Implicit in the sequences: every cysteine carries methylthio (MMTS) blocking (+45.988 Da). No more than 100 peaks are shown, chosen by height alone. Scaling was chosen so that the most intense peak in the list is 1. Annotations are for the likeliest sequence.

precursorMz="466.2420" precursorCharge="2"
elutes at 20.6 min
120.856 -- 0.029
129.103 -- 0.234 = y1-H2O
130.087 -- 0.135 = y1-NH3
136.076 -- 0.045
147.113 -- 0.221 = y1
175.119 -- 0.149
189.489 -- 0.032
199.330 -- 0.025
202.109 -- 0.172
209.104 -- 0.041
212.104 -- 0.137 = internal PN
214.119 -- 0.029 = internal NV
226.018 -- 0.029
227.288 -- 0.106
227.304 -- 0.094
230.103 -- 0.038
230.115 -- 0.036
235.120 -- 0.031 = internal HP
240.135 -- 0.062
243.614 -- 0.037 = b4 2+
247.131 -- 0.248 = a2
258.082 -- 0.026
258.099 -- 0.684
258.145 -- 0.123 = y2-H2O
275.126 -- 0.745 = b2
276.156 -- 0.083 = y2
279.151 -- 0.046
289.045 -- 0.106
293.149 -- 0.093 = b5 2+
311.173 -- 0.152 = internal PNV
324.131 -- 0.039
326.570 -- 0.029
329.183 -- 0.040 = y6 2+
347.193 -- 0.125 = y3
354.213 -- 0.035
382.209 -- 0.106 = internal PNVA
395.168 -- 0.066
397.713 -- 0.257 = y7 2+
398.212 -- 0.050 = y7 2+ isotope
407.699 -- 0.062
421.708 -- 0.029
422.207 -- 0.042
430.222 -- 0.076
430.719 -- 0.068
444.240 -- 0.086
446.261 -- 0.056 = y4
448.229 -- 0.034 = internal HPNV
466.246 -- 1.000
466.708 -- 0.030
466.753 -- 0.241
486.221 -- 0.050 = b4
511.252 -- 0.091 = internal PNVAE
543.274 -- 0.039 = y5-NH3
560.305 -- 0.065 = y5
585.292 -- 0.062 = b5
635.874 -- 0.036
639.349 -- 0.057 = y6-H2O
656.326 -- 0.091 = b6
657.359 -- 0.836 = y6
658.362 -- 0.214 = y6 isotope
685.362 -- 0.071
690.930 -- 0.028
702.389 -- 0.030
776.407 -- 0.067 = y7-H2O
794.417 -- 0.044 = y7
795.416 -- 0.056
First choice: HHPNVAEK
Certainty: near certain, 99%
Close rivals: none close
Modifications: none
Molecular formula: C40H62N14O12
Monoisotopic mass: 930.4672 Da
Precursor error: +2.4 ppm
Intensity explained: 55%
Backbone bonds with an ion: 7 of 7
Specificity: one end was not made by the enzyme

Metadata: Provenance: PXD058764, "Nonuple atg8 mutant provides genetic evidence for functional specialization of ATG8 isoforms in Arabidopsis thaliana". The analysed material came from Arabidopsis thaliana. Sample conditions: strain: Col-0; material: seedlings, 7-day-old; extract: streptavidin pull-down of biotinylated proteins, on-bead trypsin digest. Proteolysis was carried out with trypsin. The peptide ions were fragmented by HCD; the mass spectrometer was Orbitrap Exploris 480.